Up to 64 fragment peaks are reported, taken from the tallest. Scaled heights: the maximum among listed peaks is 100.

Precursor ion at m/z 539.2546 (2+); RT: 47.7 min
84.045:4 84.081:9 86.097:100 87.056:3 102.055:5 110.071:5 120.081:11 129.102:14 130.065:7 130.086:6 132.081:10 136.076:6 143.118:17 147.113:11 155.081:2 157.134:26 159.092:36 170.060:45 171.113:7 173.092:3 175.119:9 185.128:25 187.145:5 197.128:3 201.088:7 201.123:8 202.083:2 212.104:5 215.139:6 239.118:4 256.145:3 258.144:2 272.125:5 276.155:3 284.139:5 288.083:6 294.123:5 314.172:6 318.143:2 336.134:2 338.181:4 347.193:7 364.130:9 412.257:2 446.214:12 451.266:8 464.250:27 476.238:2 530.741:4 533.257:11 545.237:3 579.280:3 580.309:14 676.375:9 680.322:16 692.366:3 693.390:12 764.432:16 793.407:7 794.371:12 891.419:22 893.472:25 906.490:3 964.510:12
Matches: {"WPNFGEAEK": "99%"}
Elemental formula: C50H68N12O15; Calculated monoisotopic mass: 1076.4927 Da; Mass error: +1.8 ppm; Bonds covered: 8 of 8; Protein: 3-keto-alpha-glucoside-1,2-lyase/3-keto-2-hydroxy-glucal hydratase domain-containing protein (CJ263_01745, A0A223V1Z5); Measured neutral mass: 1076.495 Da
Peak identities: 147.113 = y1; 276.155 = y2; 347.193 = y3; 476.238 = y4; 533.257 = y5; 680.322 = y6; 794.371 = y7; 891.419 = y8; 446.214 = y8++; 284.139 = b2; 129.102 = y1-H2O; 130.086 = y1-NH3; 258.144 = y2-H2O; 256.145 = a2; 530.741 = prec-NH3++; 545.237 = PNFGE internal; 84.045 = E-H2O immonium; 84.081 = K-NH3 immonium; 87.056 = N immonium; 102.055 = E immonium; 120.081 = F immonium; 159.092 = W immonium
Likely co-fragmented peptide: GIITIDPGYK (2+, m/z 538.80): 171.113 = b2; 464.250 = y4; 579.280 = y5; 692.366 = y6; 793.407 = y7; 906.490 = y8

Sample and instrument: The sample comes from Maribacter sp. MAR_2009_72. Experimental condition: strain: MAR_2009_72 (DSM 29384); material: cells; medium: HaHa_100V with 0.3 g/L casamino acids; treatment: galactose; dose: 2 g/L; time: harvest at OD600 0.25. Enzyme used for proteolysis: trypsin. Measured on Q Exactive HF (HCD).